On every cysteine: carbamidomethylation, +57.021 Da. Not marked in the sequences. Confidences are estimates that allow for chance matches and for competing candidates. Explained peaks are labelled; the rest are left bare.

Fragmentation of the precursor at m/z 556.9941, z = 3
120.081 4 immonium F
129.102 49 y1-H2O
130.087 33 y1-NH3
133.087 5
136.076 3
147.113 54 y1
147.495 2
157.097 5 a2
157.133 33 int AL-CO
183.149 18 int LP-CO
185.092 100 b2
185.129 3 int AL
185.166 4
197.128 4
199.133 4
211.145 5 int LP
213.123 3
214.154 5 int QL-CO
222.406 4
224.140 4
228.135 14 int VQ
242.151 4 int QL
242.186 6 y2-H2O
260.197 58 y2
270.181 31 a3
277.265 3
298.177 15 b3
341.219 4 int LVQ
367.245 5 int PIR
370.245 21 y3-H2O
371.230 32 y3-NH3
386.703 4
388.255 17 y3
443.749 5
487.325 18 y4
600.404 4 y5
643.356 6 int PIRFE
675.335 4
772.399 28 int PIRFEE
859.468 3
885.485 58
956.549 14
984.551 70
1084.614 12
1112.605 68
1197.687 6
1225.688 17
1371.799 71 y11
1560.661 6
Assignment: [Acetyl]-AALPIRFEELVQLK (0.99)
Modified residues: acetylation on the N-terminus
Monoisotopic mass: 1667.9610 Da
Stretches of unproven order: A1-A2, P4-E9

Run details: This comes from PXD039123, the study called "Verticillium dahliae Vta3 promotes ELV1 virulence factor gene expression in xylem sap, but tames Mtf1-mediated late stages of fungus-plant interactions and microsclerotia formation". The sample material stems from Verticillium dahliae JR2. Protease for the digest: trypsin. These spectra were measured on Q Exactive HF. Fragments with a clear isotope pattern were recalculated as singly charged ions.